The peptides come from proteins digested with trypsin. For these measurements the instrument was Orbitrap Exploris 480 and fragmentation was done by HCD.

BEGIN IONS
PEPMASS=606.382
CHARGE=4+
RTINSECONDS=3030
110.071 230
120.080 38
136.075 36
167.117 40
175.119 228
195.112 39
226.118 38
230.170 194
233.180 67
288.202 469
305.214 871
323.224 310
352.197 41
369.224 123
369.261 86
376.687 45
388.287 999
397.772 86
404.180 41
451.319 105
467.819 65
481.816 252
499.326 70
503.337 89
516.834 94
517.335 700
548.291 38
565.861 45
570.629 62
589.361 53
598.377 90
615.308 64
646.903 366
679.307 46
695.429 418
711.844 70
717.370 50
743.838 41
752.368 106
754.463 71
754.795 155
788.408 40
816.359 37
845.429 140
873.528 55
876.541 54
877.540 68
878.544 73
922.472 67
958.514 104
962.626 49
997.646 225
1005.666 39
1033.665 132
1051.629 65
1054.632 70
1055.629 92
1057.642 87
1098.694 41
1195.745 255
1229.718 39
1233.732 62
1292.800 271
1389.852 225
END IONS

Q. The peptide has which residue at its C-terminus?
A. Arginine, R.

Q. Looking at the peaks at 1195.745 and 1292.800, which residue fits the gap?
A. Gap: 97.055 | Match: proline (P) | Residue mass: 97.053

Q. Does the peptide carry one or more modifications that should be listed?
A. Yes - a TMTpro tag on the N-terminus, a TMTpro tag on K1 and a TMTpro tag on K12.

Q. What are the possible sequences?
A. [TMTpro]-K[TMTpro]GPAAPPPTPVK[TMTpro]PPR
Conf.: 99%
Runners-up: none found

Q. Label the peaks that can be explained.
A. {"175.119": "y(1)", "369.224": "y(3)", "997.646": "y(6)", "499.326": "y(6)^2+", "1098.694": "y(7)", "1195.745": "y(8)", "598.377": "y(8)^2+", "1292.800": "y(9)", "646.903": "y(9)^2+", "1389.852": "y(10)", "695.429": "y(10)^2+", "369.261": "b(1)^2+", "397.772": "b(2)^2+", "962.626": "b(4)", "481.816": "b(4)^2+", "1033.665": "b(5)", "517.335": "b(5)^2+", "565.861": "b(6)^2+", "352.197": "y(3)-NH3", "1005.666": "a(5)", "167.117": "int PP-CO", "195.112": "int PP", "226.118": "int GPA", "305.214": "whole tag"}

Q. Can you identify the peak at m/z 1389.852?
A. The ion at m/z 1389.852 is y(10), corresponding to the last 10 residues (PPPTPVKPPR), charge 1+.